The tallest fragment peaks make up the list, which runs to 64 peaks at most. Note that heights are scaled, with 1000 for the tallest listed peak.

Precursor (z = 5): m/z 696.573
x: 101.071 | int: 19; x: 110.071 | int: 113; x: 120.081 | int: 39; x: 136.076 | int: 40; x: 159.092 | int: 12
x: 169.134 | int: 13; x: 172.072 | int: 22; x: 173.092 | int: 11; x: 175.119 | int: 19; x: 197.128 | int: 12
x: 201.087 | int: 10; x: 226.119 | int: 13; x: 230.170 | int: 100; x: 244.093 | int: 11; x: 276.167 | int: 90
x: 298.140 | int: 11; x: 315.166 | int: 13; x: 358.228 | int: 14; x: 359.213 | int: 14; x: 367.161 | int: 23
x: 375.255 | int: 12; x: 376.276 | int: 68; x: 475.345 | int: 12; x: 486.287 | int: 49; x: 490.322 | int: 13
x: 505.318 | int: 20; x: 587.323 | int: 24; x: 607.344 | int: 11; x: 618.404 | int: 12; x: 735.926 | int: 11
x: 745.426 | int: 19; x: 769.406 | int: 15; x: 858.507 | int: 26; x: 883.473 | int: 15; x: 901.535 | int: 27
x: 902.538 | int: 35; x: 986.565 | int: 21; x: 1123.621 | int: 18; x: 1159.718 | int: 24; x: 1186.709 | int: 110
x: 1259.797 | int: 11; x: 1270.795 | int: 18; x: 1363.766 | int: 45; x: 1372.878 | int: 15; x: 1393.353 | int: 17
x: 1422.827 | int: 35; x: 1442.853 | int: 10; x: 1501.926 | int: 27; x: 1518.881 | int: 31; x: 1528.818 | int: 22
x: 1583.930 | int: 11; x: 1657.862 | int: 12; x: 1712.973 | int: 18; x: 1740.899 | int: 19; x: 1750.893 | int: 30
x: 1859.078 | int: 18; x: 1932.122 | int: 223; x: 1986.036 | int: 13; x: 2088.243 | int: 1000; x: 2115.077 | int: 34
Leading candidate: (tmt)-QQPADAAARPGVHETLNEIQHQLQLLDTR
Estimated probability: 90%
PTMs: a TMT 6/10/11-plex tag on the N-terminus
Theoretical neutral mass: 3477.8280 Da
Explained intensity: 22%
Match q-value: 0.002
From protein: EMILIN-1 (EMILIN1, Q9Y6C2)
Residues: 222-250
Species: Homo sapiens
Observed mass: 3477.829 Da
Residues the ladder does not order: P3-D5, A6-H13, T15-N17, I19-Q20, Q24-D27
Annotation: immonium H 110.071 | cleaved tag 230.170 | y2 276.167 | b2 486.287 | b18 2115.077 | y7 858.507 | b13 1528.818 | y8 986.565 | immonium Q 101.071 | y1 175.119 | b15-H2O 1740.899 | y6 745.426 | y9 1123.621 | b5 769.406 | b1 358.228 | b17 1986.036 | b14 1657.862

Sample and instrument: Sample origin: Homo sapiens. Sample conditions: material: esophageal biopsy; multiplexed: Barrett's esophagus, paired adjacent normal and non-Barrett's control biopsies. The sample was digested using trypsin. Recorded on Q Exactive HF-X. Multiply charged fragments may be listed at their singly charged m/z, since the data were charge-deconvoluted.